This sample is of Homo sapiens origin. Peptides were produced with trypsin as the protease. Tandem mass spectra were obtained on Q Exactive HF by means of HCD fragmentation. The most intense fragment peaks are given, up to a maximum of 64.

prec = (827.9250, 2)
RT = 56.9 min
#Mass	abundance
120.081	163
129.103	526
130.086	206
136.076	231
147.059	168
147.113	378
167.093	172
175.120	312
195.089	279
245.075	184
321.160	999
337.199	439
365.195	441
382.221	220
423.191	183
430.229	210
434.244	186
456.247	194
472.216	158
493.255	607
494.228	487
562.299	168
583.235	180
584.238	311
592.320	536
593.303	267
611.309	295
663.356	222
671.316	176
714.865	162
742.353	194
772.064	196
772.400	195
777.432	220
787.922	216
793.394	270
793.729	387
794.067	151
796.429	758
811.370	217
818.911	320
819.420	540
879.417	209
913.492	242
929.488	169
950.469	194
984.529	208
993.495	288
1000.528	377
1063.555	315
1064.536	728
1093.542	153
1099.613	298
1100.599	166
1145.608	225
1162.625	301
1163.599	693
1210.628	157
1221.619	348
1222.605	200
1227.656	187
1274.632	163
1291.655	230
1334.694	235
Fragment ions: 147.113 = y(1), 321.160 = y(2), 434.244 = y(3), 562.299 = y(4), 913.492 = y(7), 984.529 = y(8), 671.316 = b(6), 742.353 = b(7), 879.417 = b(8), 1093.542 = b(10), 611.309 = b(11)^2, 1334.694 = b(12), 129.103 = y(1)-18, 130.086 = y(1)-17, 818.911 = prec-18^2, 819.420 = prec-17^2, 120.081 = imm F
Suggested sequence: FGLESHAHTIQIC[+71.0371]K (0.90)
Modified residues: propionamide on C13 | Elemental formula: C73H115N21O21S | Monoisotopic mass: 1653.8297 Da | Bond coverage: 7 of 13 | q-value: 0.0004 | Protein's organism: Homo sapiens